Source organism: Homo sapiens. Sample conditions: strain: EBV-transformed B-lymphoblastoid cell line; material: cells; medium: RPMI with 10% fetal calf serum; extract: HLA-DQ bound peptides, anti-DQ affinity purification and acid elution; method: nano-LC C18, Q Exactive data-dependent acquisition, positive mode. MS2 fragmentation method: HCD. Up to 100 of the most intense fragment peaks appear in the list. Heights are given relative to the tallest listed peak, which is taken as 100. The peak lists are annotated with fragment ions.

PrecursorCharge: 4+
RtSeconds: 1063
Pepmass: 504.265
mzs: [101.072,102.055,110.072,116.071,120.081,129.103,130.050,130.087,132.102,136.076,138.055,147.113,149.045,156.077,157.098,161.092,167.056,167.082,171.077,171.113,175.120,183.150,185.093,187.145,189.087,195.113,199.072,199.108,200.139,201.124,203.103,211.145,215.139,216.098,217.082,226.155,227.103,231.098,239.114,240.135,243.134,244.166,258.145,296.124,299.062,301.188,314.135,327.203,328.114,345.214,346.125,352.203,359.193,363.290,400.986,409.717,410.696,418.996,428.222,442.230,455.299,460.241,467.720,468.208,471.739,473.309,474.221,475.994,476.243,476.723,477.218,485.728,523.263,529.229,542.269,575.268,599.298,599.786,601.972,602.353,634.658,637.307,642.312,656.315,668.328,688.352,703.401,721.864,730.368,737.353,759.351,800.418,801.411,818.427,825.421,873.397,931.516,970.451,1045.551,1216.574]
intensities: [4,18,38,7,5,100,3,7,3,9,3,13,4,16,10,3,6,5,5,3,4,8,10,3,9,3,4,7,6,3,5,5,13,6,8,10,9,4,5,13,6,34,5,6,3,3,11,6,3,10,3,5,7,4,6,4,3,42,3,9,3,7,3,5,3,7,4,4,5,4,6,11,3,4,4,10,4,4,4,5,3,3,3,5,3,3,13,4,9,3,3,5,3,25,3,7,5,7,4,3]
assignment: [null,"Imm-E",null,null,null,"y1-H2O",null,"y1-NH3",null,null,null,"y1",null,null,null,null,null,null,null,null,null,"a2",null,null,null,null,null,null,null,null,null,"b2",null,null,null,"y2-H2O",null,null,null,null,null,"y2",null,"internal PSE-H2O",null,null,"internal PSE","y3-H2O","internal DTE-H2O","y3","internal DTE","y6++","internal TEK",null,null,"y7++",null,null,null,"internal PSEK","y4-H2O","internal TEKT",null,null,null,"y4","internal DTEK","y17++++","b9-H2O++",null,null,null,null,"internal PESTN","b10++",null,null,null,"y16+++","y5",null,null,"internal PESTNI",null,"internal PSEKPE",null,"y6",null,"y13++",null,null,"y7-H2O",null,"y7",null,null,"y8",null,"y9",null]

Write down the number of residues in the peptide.
A total of 18 residues.

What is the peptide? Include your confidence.
- LPSEKPESTNIDTEKTPK - 99%